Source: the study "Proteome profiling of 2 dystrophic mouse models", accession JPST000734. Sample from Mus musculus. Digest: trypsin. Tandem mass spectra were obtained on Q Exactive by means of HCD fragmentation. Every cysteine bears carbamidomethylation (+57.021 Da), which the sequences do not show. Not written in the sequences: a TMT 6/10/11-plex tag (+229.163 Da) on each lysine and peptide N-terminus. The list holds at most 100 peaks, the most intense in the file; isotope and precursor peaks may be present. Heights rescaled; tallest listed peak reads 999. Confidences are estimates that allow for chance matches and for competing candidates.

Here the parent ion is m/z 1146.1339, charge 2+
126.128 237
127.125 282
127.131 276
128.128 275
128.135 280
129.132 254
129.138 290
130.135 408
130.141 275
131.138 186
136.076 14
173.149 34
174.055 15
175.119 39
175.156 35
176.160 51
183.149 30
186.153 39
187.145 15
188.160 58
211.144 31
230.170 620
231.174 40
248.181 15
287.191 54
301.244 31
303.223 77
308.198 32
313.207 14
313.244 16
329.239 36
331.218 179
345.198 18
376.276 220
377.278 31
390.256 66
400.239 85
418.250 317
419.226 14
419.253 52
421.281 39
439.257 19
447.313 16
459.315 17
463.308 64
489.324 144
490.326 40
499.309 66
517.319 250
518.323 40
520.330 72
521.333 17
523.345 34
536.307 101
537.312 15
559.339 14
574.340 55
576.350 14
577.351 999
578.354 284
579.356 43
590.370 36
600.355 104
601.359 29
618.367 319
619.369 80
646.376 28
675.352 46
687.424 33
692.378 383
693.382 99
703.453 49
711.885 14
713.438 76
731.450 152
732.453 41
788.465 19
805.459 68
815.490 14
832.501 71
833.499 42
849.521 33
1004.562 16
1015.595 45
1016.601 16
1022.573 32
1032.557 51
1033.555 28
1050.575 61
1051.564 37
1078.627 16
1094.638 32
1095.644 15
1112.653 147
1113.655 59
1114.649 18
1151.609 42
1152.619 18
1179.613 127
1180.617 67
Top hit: TSVTLTW(diox)EPPLLDGGSK [0.90]
Mass error: +3.1 ppm | Cleavages seen: 15 of 16 | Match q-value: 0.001 | Protein: Titin (Ttn, A2ASS6) | Position in protein: 23755-23771 | Residues the ladder does not order: P10-L11
Explained peaks: 577.351 (y4), 230.170 (whole tag), 130.135 (reporter ion), 692.378 (y5), 618.367 (b4), 418.250 (b2), 129.138 (reporter ion), 578.354 (y4 iso1), 127.125 (reporter ion), 128.135 (reporter ion), 127.131 (reporter ion), 128.128 (reporter ion), 130.141 (reporter ion), 129.132 (reporter ion), 517.319 (b3), 126.128 (reporter ion), 376.276 (y1), 131.138 (reporter ion), 331.218 (b1), 731.450 (b5), 1112.653 (y9), 489.324 (a3), 1179.613 (b8), 600.355 (b4-H2O), 536.307 (int PPLLD), 693.382 (y5 iso1), 400.239 (b2-H2O), 619.369 (b4 iso1), 303.223 (a1), 713.438 (b5-H2O), 520.330 (y3), 832.501 (b6), 805.459 (y6), 1180.617 (b8 iso1), 390.256 (a2), 499.309 (b3-H2O), 463.308 (y2), 1050.575 (b7), 1113.655 (y9 iso1), 419.253 (b2 iso1), 1032.557 (b7-H2O), 703.453 (a5), 675.352 (y5-NH3), 1015.595 (y8), 579.356 (y4 iso2), 833.499 (b6 iso1), 1151.609 (a8), 732.453 (b5 iso1), 518.323 (b3 iso1), 231.174 (whole tag iso1), 490.326 (a3 iso1), 421.281 (int PPLL), 590.370 (a4), 308.198 (int PPL), 1022.573 (a7), 1094.638 (y9-H2O), 377.278 (y1 iso1), 211.144 (int PL), 183.149 (int PL-CO), 601.359 (b4-H2O iso1), 1033.555 (b7-H2O iso1), 439.257 (int PLLD), 1152.619 (a8 iso1), 521.333 (y3 iso1), 1016.601 (y8 iso1), 537.312 (int PPLLD iso1), 1095.644 (y9-H2O iso1), 559.339 (y4-H2O)